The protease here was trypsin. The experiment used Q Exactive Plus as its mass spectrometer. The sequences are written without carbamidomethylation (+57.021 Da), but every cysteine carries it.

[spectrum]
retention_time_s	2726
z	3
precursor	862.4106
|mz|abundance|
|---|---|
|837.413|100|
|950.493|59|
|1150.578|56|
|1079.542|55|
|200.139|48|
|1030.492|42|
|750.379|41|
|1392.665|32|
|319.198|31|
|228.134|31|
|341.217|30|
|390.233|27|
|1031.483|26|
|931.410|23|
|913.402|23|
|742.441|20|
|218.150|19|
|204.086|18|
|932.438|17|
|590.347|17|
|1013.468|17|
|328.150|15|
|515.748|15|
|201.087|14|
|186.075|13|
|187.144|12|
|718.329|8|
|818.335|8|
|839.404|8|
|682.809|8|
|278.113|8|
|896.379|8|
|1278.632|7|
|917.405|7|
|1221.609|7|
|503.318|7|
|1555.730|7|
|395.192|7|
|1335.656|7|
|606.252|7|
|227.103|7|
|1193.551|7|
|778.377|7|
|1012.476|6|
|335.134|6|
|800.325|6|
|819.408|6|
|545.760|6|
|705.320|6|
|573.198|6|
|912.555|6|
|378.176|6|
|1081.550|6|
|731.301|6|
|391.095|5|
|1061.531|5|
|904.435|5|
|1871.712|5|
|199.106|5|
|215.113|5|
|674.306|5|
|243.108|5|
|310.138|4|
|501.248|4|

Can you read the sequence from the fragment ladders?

The precursor at m/z 862.4106 with charge 3+ has a neutral mass of 2584.210 Da.

y ladder (C-terminus first), start = water + proton (19.018):
y2 218.150: +199.132 = perhaps A + K (order unknown)
y3 319.198: +101.048 = T
y4 390.233: +71.035 = A
y5 503.318: +113.085 = L/I
y6 590.347: +87.029 = S
y7 750.379: +160.032 = C(+57.02)
y8 837.413: +87.034 = S
y9 950.493: +113.080 = L/I
y10 1079.542: +129.049 = E
y11 1150.578: +71.036 = A
y12 1221.609: +71.031 = A
y13 1278.632: +57.023 = G
y14 1335.656: +57.024 = G
y15 1392.665: +57.009 = G
y16 1555.730: +163.065 = Y
What remains between the final y ion and the whole peptide (MH+)? 1029.49 = an open gap

Take a proton (1.007) as the start and read the b series from the N-terminus:
b2 228.134: +227.127 = perhaps A + R, or L/I + N, or Q + V (order unknown)
b3 341.217: +113.083 = L/I
b4 501.248: +160.031 = C(+57.02)
b6 731.301: +230.053 = possibly D + D
b7 818.335: +87.034 = S
b8 931.410: +113.075 = L/I
b9 1030.492: +99.082 = V
b10 1193.551: +163.059 = Y

Together the steps give (227.127 Da)LC(230.053 Da)SLVYGGGAAELSCSLAT(199.132 Da), with each open stretch written as its mass. Any L could be I.

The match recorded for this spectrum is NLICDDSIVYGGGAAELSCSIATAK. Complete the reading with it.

Gap 227.127 -> NL (227.127)
Gap 230.053 -> DD (230.054)
Gap 199.132 -> AK (199.132)
Total: 2584.215 Da calculated, 2584.210 Da from the precursor.

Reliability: 99%
Marked peaks:
mz,ion
200.14,a2
201.09,AE internal
218.15,y2
228.13,b2
243.11,GGGA internal
278.11,YGG internal
319.20,y3
335.13,YGGG internal
341.22,b3
390.23,y4
501.25,b4
503.32,y5
590.35,y6
731.30,b6
750.38,y7
778.38,y16^2
800.33,b7-H2O
818.34,b7
819.41,y8-H2O
837.41,y8
913.40,b8-H2O
931.41,b8
950.49,y9
1012.48,b9-H2O
1013.47,b9-NH3
1030.49,b9
1061.53,y10-H2O
1079.54,y10
1150.58,y11
1193.55,b10
1221.61,y12
1278.63,y13
1335.66,y14
1392.67,y15
1555.73,y16